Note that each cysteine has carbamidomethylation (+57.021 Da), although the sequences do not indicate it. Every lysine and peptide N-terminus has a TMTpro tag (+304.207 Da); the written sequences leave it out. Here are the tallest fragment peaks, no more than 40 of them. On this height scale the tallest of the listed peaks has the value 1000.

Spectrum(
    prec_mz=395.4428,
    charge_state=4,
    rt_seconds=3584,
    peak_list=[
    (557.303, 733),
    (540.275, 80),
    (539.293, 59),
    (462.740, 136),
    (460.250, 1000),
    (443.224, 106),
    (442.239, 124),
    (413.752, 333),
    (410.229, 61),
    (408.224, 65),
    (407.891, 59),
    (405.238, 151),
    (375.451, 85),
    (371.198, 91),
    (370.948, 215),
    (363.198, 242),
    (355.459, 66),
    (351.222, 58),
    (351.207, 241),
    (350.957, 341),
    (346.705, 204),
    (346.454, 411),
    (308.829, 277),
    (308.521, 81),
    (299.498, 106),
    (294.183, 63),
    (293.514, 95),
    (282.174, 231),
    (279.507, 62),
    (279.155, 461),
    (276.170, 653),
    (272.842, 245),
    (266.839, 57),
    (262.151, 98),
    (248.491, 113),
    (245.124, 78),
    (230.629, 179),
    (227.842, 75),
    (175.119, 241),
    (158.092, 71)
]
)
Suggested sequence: GRS(ph)RT(ph)PPTSR 99%
Chemical formula: C52[13C]7H106N20[15N]2O24P2 | Theoretical neutral mass: 1577.7401 Da | Precursor mass error: +1.3 ppm | Share of listed intensity explained: 49% | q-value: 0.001 | From protein: Serine/arginine repetitive matrix protein 2 (SRRM2, Q9UQ35) | Position in protein: 1840-1849 | Taxon: Homo sapiens
Fragment ions: {"y1": 175.119, "y2": 262.151, "y3": 363.198, "y4": 460.250, "y4++": 230.629, "y5": 557.303, "y5++": 279.155, "y1-NH3": 158.092, "y2-NH3": 245.124, "y4-H2O": 442.239, "y4-NH3": 443.224, "y5-H2O": 539.293, "y5-NH3": 540.275, "b3-H3PO4++": 294.183, "b5-H3PO4++": 462.740, "precursor-H3PO4++++": 370.948, "precursor-H3PO4++++ iso1": 371.198}

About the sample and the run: The analysed material came from Homo sapiens. Recorded for this sample: method: TMTpro 18-plex, Orbitrap HCD MS2. The peptides result from digestion with trypsin. Fragmentation method: HCD.